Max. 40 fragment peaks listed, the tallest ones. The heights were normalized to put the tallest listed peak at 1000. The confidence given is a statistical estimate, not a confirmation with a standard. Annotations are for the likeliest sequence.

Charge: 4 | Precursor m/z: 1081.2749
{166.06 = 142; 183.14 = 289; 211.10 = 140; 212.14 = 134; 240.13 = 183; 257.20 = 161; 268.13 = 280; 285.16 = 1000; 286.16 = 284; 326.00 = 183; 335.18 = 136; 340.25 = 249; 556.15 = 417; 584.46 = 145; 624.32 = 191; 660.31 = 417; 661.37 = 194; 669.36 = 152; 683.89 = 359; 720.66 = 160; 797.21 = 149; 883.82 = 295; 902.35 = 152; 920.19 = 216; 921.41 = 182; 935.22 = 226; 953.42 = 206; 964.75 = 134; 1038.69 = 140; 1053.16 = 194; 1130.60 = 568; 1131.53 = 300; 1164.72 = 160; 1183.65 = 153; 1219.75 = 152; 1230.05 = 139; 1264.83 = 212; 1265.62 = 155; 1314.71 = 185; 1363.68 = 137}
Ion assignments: y3 +MGK at 335.18; y6 +PLD at 660.31; y10 at 1130.60; b2 +FH at 285.16; b5 +PLE at 624.32; b8 +TDL at 953.42; y8-H2O at 902.35; b12-H2O(2+) at 683.89; a2 at 257.20; y6 iso1 at 661.37; y10 iso1 at 1131.53
Assignment: FHPLETDLQSDTAAATSTAAASRS(ph)PSLQEKPIEMPLDMGK
Chance of being right: 0.40
Other contenders: FHPLETDLQSDTAAATSTAAASRSPS(ph)LQEKPIEMPLDMGK (0.10); FHPLETDLQSDTAAATSTAAAS(ph)RSPSLQEKPIEMPLDMGK (0.10); FHPLETDLQS(ph)DTAAATSTAAASRSPSLQEKPIEMPLDMGK (0.10)
The peaks do not settle the modification site.
Neutral mass: 4321.070 Da

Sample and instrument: Taxonomy: Saccharomyces cerevisiae. The study examines how the TORC1 regulators Ait1, Gcn2 and SEAC/GATOR tune TORC1 signalling in budding yeast as cells shift from glutamine to proline medium and then to complete nitrogen starvation. Phosphoproteomics, with total protein measured from the enrichment flow-through, is compared across mutant strains and nitrogen conditions. The peptides come from proteins digested with trypsin. MS instrument: Orbitrap Fusion Lumos. Expect fragment mass errors of up to 0.5 m/z.